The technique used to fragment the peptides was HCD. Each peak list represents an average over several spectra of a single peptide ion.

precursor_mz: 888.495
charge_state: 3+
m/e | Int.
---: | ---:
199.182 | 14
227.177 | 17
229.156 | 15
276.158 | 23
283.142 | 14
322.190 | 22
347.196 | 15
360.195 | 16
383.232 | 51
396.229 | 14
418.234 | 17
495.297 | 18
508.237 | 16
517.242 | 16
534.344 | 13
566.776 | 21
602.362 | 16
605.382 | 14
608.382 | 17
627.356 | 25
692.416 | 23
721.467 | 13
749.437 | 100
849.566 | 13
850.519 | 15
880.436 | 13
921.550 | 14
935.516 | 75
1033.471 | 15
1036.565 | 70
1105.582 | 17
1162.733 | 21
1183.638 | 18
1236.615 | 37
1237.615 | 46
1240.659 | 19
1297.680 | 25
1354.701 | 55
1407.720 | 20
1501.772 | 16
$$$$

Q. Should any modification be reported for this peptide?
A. Nope.

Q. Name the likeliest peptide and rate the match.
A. IKPGQLVLLEAFGGGFTWGSALVRF
Probability: 99%
Lower-ranked matches: none in contention

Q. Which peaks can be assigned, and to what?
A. internal LL-CO at 199.182 | internal LL at 227.177 | internal PGQ at 283.142 | y2 at 322.190 | internal PGQL at 396.229 | internal PGQLV at 495.297 | y4 at 534.344 | y5 at 605.382 | internal PGQLVL at 608.382 | y6 at 692.416 | y7 at 749.437 | b8 at 849.566 | y8 at 935.516 | y9 at 1036.565 | b11 at 1162.733 | y10 at 1183.638 | y11 at 1240.659 | y12 at 1297.680 | y13 at 1354.701 | y14 at 1501.772